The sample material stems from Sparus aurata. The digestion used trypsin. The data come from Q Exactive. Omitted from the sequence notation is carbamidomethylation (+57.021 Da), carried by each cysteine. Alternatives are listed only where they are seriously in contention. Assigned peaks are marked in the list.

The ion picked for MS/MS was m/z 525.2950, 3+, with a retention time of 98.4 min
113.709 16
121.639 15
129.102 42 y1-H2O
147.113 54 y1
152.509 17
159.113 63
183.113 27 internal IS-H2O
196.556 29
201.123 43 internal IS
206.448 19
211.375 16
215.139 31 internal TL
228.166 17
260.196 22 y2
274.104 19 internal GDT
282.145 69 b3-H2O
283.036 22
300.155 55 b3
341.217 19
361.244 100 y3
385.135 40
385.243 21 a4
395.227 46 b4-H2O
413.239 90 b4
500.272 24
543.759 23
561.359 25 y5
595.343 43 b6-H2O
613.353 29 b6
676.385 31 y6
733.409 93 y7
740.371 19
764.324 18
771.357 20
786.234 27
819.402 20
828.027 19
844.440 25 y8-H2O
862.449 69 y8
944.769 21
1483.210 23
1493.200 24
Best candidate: PTTLISVEGDTVTLK
Probability: 99%
Modifications: none
Molecular formula: C69H120N16O25
Error: +1.3 ppm
Explained intensity: 65%
Cleavages seen: 10 of 14